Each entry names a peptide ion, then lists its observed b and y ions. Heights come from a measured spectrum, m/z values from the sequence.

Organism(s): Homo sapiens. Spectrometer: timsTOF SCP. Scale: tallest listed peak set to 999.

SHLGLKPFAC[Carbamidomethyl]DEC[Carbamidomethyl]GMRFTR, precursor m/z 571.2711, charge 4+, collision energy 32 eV
    [225.098,999] = b2
    [276.167,297] = y2
    [338.182,711] = b3
    [355.692,255] = y5^2
    [367.221,305] = b7^2
    [384.203,297] = y6^2
    [395.204,753] = b4
    [423.235,300] = y3
    [440.756,109] = b8^2
    [464.218,361] = y7^2
    [508.288,246] = b5
    [528.739,574] = y8^2
    [556.289,67] = b10^2
    [579.336,148] = y4
    [586.253,288] = y9^2
    [636.383,311] = b6
    [666.268,554] = y10^2
    [701.787,728] = y11^2
    [767.398,218] = y6
    [775.321,582] = y12^2
    [823.847,672] = y13^2
    [880.504,67] = b8
    [887.895,118] = y14^2
    [927.429,59] = y7
    [944.437,115] = y15^2
    [972.948,148] = y16^2
    [1171.498,25] = y9
    [1331.529,62] = y10

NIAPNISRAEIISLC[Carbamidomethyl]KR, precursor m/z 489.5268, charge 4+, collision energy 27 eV
    [228.134,640] = b2
    [303.214,343] = y2
    [332.184,549] = y5^2
    [388.726,663] = y6^2
    [463.245,762] = y3
    [576.329,244] = y4
    [663.361,816] = y5
    [666.874,252] = y11^2
    [710.383,214] = b7
    [723.417,381] = y12^2
    [776.445,69] = y6
    [780.438,999] = y13^2
    [828.964,480] = y14^2
    [1245.710,69] = y10

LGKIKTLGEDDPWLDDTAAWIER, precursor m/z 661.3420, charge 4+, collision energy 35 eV
    [304.162,638] = y2
    [412.292,537] = b4
    [417.246,379] = y3
    [470.795,731] = b9^2
    [585.822,999] = b11^2
    [603.325,472] = y4
    [634.348,407] = b12^2
    [674.362,444] = y5
    [727.388,426] = b13^2
    [745.399,574] = y6
    [754.519,398] = b7
    [846.447,111] = y7
    [1076.501,176] = y9

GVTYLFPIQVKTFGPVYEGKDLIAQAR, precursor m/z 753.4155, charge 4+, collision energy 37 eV
    [258.145,413] = b3
    [279.672,437] = y5^2
    [374.215,251] = y3
    [445.252,335] = y4
    [457.775,610] = y8^2
    [486.285,999] = y9^2
    [534.292,269] = b5
    [550.807,580] = y10^2
    [558.336,78] = y5
    [623.863,323] = b11^2
    [671.420,299] = y6
    [681.361,293] = b6
    [730.399,353] = y13^2
    [778.413,485] = b7
    [786.447,257] = y7
    [832.444,132] = y15^2
    [882.968,293] = y16^2
    [914.542,114] = y8
    [947.015,323] = y17^2
    [971.563,144] = y9
    [996.549,329] = y18^2
    [1165.647,383] = y21^2
    [1459.790,191] = y13

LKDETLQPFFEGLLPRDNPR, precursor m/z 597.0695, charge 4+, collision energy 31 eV
    [242.186,603] = b2
    [386.215,500] = y3
    [519.296,565] = y9^2
    [587.304,254] = b5
    [657.343,999] = y5
    [657.352,669] = y11^2
    [730.886,434] = y12^2
    [779.412,650] = y13^2

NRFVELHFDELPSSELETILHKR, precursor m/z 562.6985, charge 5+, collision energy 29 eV
    [271.151,188] = b2
    [303.214,130] = y2
    [323.669,100] = b5^2
    [384.248,107] = y6^2
    [440.273,165] = y3
    [448.741,178] = b7^2
    [448.769,67] = y7^2
    [505.311,109] = y8^2
    [517.288,136] = b4
    [522.275,190] = b8^2
    [553.357,77] = y4
    [569.833,82] = y9^2
    [579.788,353] = b9^2
    [613.349,146] = y10^2
    [644.309,999] = b10^2
    [646.331,102] = b5
    [656.865,209] = y11^2
    [666.441,159] = y5
    [700.852,249] = b11^2
    [705.391,211] = y12^2
    [759.415,228] = b6
    [767.489,222] = y6
    [792.894,86] = b13^2
    [896.474,98] = b7
    [896.531,115] = y7
    [1009.615,52] = y8
    [1043.542,92] = b8

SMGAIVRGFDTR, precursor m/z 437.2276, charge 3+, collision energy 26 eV
    [276.167,999] = y2
    [391.194,481] = y3
    [482.272,275] = y8^2
    [546.301,719] = y10^2
    [595.283,261] = y5
    [611.822,196] = y11^2

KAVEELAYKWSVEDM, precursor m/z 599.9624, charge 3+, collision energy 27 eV
    [265.085,623] = y2
    [394.128,712] = y3
    [557.293,999] = b5
    [609.830,663] = b10^2
    [653.346,673] = b11^2
    [670.377,485] = b6
    [702.880,959] = b12^2
    [741.414,396] = b7
    [766.308,218] = y6
    [767.401,702] = b13^2
    [824.914,821] = b14^2
    [904.477,257] = b8

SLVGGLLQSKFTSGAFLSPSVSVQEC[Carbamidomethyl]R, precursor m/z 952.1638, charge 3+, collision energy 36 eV
    [300.192,200] = b3
    [335.150,647] = y2
    [357.213,663] = b4
    [464.192,352] = y3
    [527.319,240] = b6
    [531.256,576] = y9^2
    [574.772,576] = y10^2
    [592.251,96] = y4
    [640.403,448] = b7
    [691.319,144] = y5
    [723.901,464] = b15^2
    [768.461,616] = b8
    [778.351,999] = y6
    [797.435,719] = b16^2
    [853.977,368] = b17^2
    [855.493,471] = b9
    [897.493,567] = b18^2
    [964.452,232] = y8
    [1061.504,663] = y9
    [1148.536,567] = y10
    [1261.620,160] = y11
    [1278.150,200] = y24^2
    [1446.795,72] = b15

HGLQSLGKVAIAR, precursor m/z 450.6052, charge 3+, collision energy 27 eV
    [246.156,291] = y2
    [262.135,430] = b5^2
    [308.172,413] = b3
    [357.735,356] = y7^2
    [359.240,400] = y3
    [430.277,452] = y4
    [436.230,456] = b4
    [457.793,269] = y9^2
    [460.769,321] = b9^2
    [496.288,109] = b10^2
    [521.822,387] = y10^2
    [523.262,365] = b5
    [529.346,999] = y5
    [588.348,156] = b12^2
    [606.875,699] = y12^2
    [636.346,252] = b6
    [657.441,221] = y6
    [693.368,169] = b7
    [714.462,839] = y7
    [821.463,96] = b8
    [827.546,230] = y8
    [914.578,191] = y9